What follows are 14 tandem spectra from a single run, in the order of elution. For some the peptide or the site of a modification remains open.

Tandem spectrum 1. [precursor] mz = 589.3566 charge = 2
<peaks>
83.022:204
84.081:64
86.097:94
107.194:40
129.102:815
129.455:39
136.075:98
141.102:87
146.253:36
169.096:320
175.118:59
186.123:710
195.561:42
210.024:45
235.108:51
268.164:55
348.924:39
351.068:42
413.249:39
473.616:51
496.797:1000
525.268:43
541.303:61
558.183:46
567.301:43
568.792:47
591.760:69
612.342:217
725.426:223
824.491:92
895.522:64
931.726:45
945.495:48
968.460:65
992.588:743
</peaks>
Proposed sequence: GKPAVLAQLH(ox)K
Match probability: 75%
Alternative assignments: none
Precursor neutral mass: 1176.699 Da
Assignments:
y3 413.249
y4 541.303
y5 612.342
y6 725.426
y7 824.491
y8 895.522
y9 992.588
y9^2+ 496.797
b2 186.123
y1-H2O 129.102
b2-NH3 169.096
int PAV 268.164
K-NH3 immonium 84.081
L/I immonium 86.097

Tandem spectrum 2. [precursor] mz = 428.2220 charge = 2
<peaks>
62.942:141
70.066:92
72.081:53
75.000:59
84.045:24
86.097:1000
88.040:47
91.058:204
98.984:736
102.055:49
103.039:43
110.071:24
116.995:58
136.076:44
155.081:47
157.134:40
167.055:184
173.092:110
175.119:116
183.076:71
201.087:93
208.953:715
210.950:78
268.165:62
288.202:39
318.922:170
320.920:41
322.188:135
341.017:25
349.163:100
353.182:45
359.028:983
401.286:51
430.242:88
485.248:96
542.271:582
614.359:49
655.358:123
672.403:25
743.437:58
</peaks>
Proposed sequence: EAIGYFR
Match probability: 99%
Alternative assignments: none
Mods: none | Chemical formula: C40H58N10O11 | Calculated monoisotopic mass: 854.4287 Da | Mass error: +0.9 ppm | Protein's organism: Synechocystis sp. | Precursor neutral mass: 854.429 Da | Order not shown by the fragments: E1-A2
Assignments:
y1 175.119
y2 322.188
y3 485.248
y4 542.271
y5 655.358
b2 201.087
b2-H2O 183.076
b4-H2O 353.182
a1 102.055
a2 173.092
E-H2O immonium 84.045
L/I immonium 86.097
Y immonium 136.076

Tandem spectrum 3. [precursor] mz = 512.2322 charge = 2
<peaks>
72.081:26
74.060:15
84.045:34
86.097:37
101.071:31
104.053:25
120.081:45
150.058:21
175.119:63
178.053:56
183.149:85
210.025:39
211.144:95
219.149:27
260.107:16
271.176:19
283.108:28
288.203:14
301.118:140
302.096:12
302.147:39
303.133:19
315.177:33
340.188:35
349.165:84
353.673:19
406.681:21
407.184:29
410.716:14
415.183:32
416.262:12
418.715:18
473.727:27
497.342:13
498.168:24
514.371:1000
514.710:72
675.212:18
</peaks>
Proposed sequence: QVFNEQQM
Match probability: 35%
Alternative assignments: none
Precursor neutral mass: 1022.450 Da
Assignments:
y1 150.058
y2-H2O 260.107
a1 101.071
V immonium 72.081
E-H2O immonium 84.045
M immonium 104.053
F immonium 120.081

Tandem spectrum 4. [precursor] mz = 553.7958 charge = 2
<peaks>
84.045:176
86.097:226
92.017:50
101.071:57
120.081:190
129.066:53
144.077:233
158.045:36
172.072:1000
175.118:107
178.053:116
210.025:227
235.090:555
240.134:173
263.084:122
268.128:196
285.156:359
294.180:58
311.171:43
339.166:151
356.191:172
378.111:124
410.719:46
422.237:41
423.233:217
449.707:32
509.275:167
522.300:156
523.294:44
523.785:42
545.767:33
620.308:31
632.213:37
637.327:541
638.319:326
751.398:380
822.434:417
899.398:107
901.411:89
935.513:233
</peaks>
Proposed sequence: (carb)-QIALESQFK
Match probability: 90%
Alternative assignments: none
Mods: carbamylation on the N-terminus | Chemical formula: C49H79N13O16 | Calculated monoisotopic mass: 1105.5768 Da | Mass error: +0.2 ppm | Protein's organism: Synechocystis sp. | Precursor neutral mass: 1105.577 Da | Order not shown by the fragments: F8-K9
Assignments:
y2 294.180
y3 422.237
y4 509.275
y5 638.319
y6 751.398
y7 822.434
y8 935.513
b1 172.072
b2 285.156
b3 356.191
y5-H2O 620.308
b2-NH3 268.128
b3-NH3 339.166
a1 144.077
E-H2O immonium 84.045
L/I immonium 86.097
Q immonium 101.071
F immonium 120.081

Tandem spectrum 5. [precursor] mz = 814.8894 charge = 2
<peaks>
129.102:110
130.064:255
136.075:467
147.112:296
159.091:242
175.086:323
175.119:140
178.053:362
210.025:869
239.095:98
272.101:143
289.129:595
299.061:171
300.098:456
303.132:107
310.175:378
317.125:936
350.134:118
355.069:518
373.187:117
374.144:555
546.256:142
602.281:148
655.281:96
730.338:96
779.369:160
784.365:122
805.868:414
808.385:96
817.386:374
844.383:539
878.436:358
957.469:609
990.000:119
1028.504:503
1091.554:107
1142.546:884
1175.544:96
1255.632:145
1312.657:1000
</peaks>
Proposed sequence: NW(ox)GLNALNQYEYK
Match probability: 75%
Alternative assignments: none
Precursor neutral mass: 1627.764 Da
Assignments:
y1 147.112
y2 310.175
y4 602.281
y5 730.338
y6 844.383
y7 957.469
y8 1028.504
y9 1142.546
y10 1255.632
y11 1312.657
b2 317.125
b3 374.144
y1-H2O 129.102
b2-NH3 300.098
b6-NH3 655.281
a2 289.129
int W(ox)GL 373.187
Y immonium 136.075
W immonium 159.091

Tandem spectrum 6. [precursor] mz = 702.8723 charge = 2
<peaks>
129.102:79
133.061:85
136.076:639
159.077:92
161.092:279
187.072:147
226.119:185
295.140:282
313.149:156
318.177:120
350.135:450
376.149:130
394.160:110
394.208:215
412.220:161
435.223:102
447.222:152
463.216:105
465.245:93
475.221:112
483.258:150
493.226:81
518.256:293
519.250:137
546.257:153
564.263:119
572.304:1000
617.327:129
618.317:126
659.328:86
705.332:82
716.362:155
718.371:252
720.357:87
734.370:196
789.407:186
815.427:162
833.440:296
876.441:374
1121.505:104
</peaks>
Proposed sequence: ETYVALGVPGASVAA
Match probability: 90%
Alternative assignments: none
Mods: none | Chemical formula: C63H101N15O21 | Calculated monoisotopic mass: 1403.7296 Da | Mass error: +0.3 ppm | Protein's organism: Synechocystis sp. | Precursor neutral mass: 1403.730 Da | Order not shown by the fragments: E1-Y3, L6-G7, P9-V13
Assignments:
y2 161.092
y7 572.304
b3 394.160
b4 493.226
b5 564.263
b7 734.370
b8 833.440
b3-H2O 376.149
b4-H2O 475.221
b5-H2O 546.257
b7-H2O 716.362
b8-H2O 815.427
int AS 159.077
int PGA 226.119
int PGAS 313.149
int PGASV 412.220
int TYVA 435.223
int PGASVA 483.258
Y immonium 136.076

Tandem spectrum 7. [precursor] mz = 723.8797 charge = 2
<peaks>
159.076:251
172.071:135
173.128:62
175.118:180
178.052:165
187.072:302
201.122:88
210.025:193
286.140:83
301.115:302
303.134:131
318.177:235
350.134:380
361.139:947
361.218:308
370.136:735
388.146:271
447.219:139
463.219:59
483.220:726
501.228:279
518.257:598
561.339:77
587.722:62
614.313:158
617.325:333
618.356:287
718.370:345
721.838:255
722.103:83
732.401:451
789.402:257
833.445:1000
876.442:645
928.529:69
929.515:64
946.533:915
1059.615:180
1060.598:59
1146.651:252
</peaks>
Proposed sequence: (carb)-GAESLLTNGSISVR
Match probability: 85%
Alternative assignments: none
Mods: carbamylation on the N-terminus | Chemical formula: C59H103N19O23 | Calculated monoisotopic mass: 1445.7474 Da | Mass error: -1.8 ppm | Protein's organism: Synechocystis sp. | Precursor neutral mass: 1445.745 Da | Order not shown by the fragments: G1-A2, S10-I11, S12-V13
Assignments:
y1 175.118
y3 361.218
y5 561.339
y6 618.356
y7 732.401
y8 833.445
y9 946.533
y10 1059.615
y11 1146.651
b2 172.071
b3 301.115
b4 388.146
b5 501.228
b6 614.313
y9-H2O 928.529
y9-NH3 929.515
b4-H2O 370.136
b5-H2O 483.220
int SL-CO 173.128
int SL 201.122

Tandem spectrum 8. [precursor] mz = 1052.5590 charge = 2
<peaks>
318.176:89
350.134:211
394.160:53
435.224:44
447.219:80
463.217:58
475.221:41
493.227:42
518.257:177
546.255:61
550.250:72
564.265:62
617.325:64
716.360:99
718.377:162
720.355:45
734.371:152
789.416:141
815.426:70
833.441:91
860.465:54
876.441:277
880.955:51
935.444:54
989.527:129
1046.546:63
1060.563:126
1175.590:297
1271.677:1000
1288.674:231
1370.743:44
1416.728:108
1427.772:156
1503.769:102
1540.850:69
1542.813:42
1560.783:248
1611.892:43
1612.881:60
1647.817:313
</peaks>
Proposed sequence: ETYVALGVPGASVAAGVQK(fo)MK
Match probability: 85%
Alternative assignments: none
Mods: formylation on K19 | Chemical formula: C93H154N24O29S | Calculated monoisotopic mass: 2103.1034 Da | Mass error: +0.0 ppm | Protein's organism: Synechocystis sp. | Precursor neutral mass: 2103.103 Da | Order not shown by the fragments: E1-Y3, P9-V13, A14-V17, Q18-K21
Assignments:
y8 860.465
y13 1271.677
y14 1370.743
y15 1427.772
y16 1540.850
y17 1611.892
b3 394.160
b4 493.227
b5 564.265
b7 734.371
b8 833.441
b17 1542.813
b4-H2O 475.221
b5-H2O 546.255
b7-H2O 716.360
b8-H2O 815.426
int TYVA 435.224

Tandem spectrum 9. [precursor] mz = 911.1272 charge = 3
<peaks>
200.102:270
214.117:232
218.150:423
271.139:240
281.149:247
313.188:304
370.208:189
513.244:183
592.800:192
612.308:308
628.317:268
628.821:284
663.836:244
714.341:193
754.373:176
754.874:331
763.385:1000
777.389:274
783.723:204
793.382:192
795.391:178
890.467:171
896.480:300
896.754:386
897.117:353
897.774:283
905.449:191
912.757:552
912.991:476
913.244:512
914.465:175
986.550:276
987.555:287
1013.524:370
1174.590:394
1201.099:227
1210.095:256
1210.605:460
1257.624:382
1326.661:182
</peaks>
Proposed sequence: (carb)-LGVAPYNESRPVELRPDFSLDDAK
Match probability: 35%
Alternative assignments: none
Precursor neutral mass: 2730.360 Da
Assignments:
y2 218.150
y5^2+ 281.149
y7 795.391
y20^2+ 1174.590
y21^2+ 1210.095
b2 214.117
b3 313.188
b12 1326.661
b12^2+ 663.836
b22^2+ 1257.624
y7-H2O 777.389
y16-NH3^2+ 914.465
y21-H2O^2+ 1201.099
b11-NH3 1210.605
parent-NH3^3+ 905.449

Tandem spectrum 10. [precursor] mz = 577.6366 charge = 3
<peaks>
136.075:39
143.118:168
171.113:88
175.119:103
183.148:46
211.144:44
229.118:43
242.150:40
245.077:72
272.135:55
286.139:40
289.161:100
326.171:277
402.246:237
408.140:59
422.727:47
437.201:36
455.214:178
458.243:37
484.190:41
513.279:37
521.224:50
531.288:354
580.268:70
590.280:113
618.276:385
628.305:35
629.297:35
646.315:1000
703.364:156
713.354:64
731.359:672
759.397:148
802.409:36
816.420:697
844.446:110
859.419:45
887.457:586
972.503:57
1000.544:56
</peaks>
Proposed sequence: PLDEYLIAGIDEINR
Match probability: 99%
Alternative assignments: none
Mods: none | Chemical formula: C77H123N19O26 | Calculated monoisotopic mass: 1729.8887 Da | Mass error: -0.4 ppm | Protein's organism: Synechocystis sp. | Precursor neutral mass: 1729.888 Da | Order not shown by the fragments: P1-L2
Assignments:
y1 175.119
y2 289.161
y3 402.246
y4 531.288
y5 646.315
y6 759.397
y7 816.420
y8 887.457
y9 1000.544
y12^2+ 703.364
b2 211.144
b3 326.171
b4 455.214
b5 618.276
b6 731.359
b7 844.446
b9 972.503
y2-NH3 272.135
y4-H2O 513.279
y5-H2O 628.305
b4-H2O 437.201
b6-H2O 713.354
a2 183.148
a5 590.280
int GI-CO 143.118
int GI 171.113
int LD 229.118
int IAG 242.150
int DE 245.077
int GID 286.139
int DEY 408.140
int LDEY 521.224
Y immonium 136.075

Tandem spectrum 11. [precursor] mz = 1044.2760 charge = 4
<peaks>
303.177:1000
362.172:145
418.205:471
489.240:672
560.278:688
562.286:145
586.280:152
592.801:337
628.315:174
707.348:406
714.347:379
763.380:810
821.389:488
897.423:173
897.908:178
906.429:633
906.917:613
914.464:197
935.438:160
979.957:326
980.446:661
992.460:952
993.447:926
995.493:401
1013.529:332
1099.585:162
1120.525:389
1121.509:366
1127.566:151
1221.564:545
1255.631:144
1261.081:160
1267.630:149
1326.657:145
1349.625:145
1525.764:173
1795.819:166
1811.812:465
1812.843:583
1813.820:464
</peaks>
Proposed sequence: ALTDNAQSLVNGAAQAVYNKFPYTTQTQGNNFAADQRGK isolated at M+1
Match probability: 45%
Alternative assignments: none
Precursor neutral mass: 4173.075 Da (M+1 peak)
Assignments:
b6 586.280
b7 714.347
b9 914.464
b10 1013.529
b11 1127.566
b13 1255.631
b14 1326.657
b16 1525.764
b9-NH3 897.423

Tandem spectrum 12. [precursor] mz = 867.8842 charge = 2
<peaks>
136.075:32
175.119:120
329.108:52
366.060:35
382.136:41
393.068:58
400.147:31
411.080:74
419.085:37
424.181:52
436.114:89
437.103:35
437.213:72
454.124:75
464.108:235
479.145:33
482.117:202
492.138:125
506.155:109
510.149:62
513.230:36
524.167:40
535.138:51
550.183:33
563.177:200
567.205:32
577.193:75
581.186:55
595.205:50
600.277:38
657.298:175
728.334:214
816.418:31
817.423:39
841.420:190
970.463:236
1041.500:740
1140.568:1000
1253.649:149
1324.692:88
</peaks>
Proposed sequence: GDC(triox)SAIVAEIAGYFDR
Match probability: 85%
Alternative assignments: none
Mods: trioxidation on C3 | Chemical formula: C73H111N19O28S | Calculated monoisotopic mass: 1733.7567 Da | Mass error: -1.6 ppm | Protein's organism: Synechocystis sp. | Precursor neutral mass: 1733.754 Da | Order not shown by the fragments: G1-S4, F14-D15
Assignments:
y1 175.119
y3 437.213
y4 600.277
y5 657.298
y6 728.334
y7 841.420
y8 970.463
y9 1041.500
y10 1140.568
y11 1253.649
y12 1324.692
b4 411.080
b5 482.117
b6 595.205
b4-H2O 393.068
b5-H2O 464.108
b6-H2O 577.193
a5 454.124
a6 567.205
Y immonium 136.075

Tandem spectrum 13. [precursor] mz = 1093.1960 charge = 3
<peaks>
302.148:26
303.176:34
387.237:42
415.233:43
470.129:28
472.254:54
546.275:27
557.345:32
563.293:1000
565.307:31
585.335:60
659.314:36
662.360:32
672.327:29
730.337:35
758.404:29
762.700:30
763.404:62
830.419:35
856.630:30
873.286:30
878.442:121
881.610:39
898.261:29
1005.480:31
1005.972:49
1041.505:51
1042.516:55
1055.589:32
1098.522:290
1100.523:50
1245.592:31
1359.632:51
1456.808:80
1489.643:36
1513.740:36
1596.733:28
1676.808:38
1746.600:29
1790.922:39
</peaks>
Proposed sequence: GLPGFIN(deam)ELLNSQEYLENFGYDTVPYQR
Match probability: 70%
Alternative assignments: GLPGFINELLN(deam)SQEYLENFGYDTVPYQR (15%); GLPGFINELLNSQ(deam)EYLENFGYDTVPYQR (10%)
Too few site-determining ions to place the modification firmly.
Protein's organism: Synechocystis sp. | Precursor neutral mass: 3276.566 Da
Assignments, assuming the first:
y2 303.176
y4 563.293
y5 662.360
y6 763.404
y7 878.442
y8 1041.505
y9 1098.522
y10 1245.592
y11 1359.632
b5 472.254
b6 585.335
b10 1055.589
b14 1513.740
b15 1676.808
y4-NH3 546.275
a6 557.345
int PGF 302.148
int LPGF 415.233
y8 isotope 1042.516

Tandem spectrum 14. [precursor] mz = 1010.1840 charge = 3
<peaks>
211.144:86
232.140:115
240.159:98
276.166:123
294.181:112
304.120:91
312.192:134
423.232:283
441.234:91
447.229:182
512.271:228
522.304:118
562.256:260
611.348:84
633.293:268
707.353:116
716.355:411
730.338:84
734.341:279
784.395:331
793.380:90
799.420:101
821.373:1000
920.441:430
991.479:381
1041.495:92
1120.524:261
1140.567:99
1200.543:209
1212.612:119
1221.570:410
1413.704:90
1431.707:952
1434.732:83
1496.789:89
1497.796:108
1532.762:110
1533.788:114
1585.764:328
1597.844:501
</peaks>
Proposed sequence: unassigned
Precursor neutral mass: 3027.530 Da

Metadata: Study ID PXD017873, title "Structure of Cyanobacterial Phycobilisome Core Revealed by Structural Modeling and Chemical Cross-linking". Source organism: Synechocystis sp. PCC 6803 substr. GT-S. The protease here was trypsin. Measured on Q Exactive HF.